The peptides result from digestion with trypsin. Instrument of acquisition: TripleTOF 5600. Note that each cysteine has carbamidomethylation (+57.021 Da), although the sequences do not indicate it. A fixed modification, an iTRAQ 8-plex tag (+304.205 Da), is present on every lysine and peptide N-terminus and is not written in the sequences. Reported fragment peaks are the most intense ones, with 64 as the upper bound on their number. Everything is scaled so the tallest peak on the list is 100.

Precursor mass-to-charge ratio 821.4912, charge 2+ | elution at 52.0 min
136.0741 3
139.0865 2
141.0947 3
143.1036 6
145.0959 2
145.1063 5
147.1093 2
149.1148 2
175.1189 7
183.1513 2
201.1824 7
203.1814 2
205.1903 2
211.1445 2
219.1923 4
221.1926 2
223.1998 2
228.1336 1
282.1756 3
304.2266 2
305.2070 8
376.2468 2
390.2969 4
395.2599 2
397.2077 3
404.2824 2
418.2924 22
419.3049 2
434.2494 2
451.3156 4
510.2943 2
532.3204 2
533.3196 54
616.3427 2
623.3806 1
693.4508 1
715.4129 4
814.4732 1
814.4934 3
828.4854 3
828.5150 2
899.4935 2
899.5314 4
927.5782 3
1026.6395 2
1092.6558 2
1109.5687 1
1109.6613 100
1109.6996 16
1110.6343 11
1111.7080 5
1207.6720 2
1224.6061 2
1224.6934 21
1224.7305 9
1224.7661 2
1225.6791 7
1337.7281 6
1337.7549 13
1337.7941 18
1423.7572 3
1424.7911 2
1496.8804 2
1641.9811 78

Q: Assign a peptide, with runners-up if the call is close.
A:
- IDPLALVQAIER	99%

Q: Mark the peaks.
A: y1 at 175.1189; y5 at 616.3427; y6 at 715.4129; y7 at 828.4854; y8 at 899.5314; y10 at 1109.6613; y11 at 1224.6934; b1 at 418.2924; b2 at 533.3196; b5 at 814.4934; b6 at 927.5782; b7 at 1026.6395; y10-NH3 at 1092.6558; y11-NH3 at 1207.6720; a1 at 390.2969; precursor at 1641.9811; PL internal at 211.1445; VQ internal at 228.1336; DPLA internal at 397.2077